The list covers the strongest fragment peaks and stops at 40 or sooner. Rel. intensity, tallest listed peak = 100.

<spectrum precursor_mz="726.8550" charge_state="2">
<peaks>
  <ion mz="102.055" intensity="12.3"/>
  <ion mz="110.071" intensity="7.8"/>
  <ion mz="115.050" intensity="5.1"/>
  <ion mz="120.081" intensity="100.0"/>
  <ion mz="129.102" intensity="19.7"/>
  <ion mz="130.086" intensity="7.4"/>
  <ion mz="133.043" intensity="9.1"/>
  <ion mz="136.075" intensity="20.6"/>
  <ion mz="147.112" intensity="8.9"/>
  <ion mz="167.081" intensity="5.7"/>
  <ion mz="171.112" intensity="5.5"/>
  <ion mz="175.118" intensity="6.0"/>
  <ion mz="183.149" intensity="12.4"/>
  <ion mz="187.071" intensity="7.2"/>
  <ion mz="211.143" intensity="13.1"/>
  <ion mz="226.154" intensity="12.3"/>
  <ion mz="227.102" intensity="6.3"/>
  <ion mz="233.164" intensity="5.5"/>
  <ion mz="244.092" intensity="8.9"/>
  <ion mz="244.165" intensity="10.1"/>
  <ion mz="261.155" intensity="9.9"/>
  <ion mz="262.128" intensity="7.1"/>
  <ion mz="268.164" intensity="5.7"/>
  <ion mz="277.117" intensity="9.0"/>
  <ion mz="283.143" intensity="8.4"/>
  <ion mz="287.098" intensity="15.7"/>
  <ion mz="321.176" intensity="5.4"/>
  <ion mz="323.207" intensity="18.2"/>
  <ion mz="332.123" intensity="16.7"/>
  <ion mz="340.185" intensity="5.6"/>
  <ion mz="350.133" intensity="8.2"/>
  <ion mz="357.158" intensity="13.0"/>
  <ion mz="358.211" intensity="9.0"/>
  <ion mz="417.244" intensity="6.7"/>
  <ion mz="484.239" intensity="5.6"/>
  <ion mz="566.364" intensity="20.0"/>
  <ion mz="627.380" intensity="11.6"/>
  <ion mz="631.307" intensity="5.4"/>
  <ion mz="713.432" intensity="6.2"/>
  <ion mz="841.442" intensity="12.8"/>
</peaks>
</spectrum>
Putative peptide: DSFYVPIFYSSK (99%)
Modified residues: none
Chemical formula: C71H97N13O20
Calculated mass: 1451.6973 Da
Share of listed intensity explained: 45%
Bond coverage: 6 of 11
Species: Rattus norvegicus
Assigned peaks:
mz,ion
147.112,y1 +K
321.176,y3 +SS
484.239,y4 +Y
631.307,y5 +F
841.442,y7 +PI
350.133,b3 +DSF
129.102,y1-H2O
130.086,y1-NH3
332.123,b3-H2O
358.211,internal-PIF
120.081,immonium F
136.075,immonium Y

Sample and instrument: Biological source: Rattus norvegicus. Sample conditions: method: nanoLC-MS/MS, data-dependent acquisition, label-free. enzyme=trypsin.